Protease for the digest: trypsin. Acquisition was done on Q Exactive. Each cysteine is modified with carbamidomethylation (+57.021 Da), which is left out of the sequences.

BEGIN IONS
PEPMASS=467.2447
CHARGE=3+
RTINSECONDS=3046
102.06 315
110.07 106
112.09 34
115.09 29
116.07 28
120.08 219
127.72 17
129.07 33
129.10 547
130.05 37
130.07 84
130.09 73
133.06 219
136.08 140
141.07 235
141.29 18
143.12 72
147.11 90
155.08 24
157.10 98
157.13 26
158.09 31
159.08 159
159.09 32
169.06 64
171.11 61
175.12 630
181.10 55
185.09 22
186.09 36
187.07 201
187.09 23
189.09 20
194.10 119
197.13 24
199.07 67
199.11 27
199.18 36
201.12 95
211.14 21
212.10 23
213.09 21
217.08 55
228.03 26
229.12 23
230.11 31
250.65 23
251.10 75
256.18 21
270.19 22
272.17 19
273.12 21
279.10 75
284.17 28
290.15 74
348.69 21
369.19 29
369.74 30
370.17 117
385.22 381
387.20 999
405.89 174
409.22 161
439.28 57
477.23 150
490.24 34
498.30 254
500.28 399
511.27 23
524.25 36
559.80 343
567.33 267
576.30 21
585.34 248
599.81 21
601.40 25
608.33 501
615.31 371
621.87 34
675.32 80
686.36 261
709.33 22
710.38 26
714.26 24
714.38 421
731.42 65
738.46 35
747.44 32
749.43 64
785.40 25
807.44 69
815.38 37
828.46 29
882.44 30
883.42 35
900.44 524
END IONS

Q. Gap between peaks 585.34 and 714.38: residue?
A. gap=129.04; residue=glutamate (E); residue mass=129.04

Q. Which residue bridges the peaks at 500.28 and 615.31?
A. The observed gap, 115.03, agrees with the residue mass of aspartate (D), 115.03.

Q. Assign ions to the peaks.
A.
- 387.20: y(3)
- 175.12: y(1)
- 900.44: b(8)
- 714.38: b(6)
- 500.28: y(4)
- 385.22: b(3)
- 615.31: y(5)
- 102.06: Imm-E
- 567.33: b(5)-H2O
- 498.30: b(4)
- 585.34: b(5)
- 187.07: int. AD
- 159.08: int. AD-CO
- 194.10: y(3)++
- 370.17: y(3)-NH3
- 201.12: int. LS
- 290.15: y(2)
- 199.07: int. SE-H2O
- 217.08: int. SE
- 815.38: y(7)
- 883.42: b(8)-NH3
- 112.09: Imm-R-NH3
- 158.09: y(1)-NH3
- 882.44: b(8)-H2O
- 369.19: y(3)-H2O
- 284.17: b(5)-H2O++
- 250.65: y(4)++
- 229.12: int. LD
- 270.19: b(2)
- 185.09: int. PD-CO
- 213.09: int. PD
- 348.69: b(6)-H2O++
- 211.14: int. LP
- 273.12: y(2)-NH3
- 189.09: int. SE-CO

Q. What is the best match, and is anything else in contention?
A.
* RLDLSEADLPDR (prob. 99%)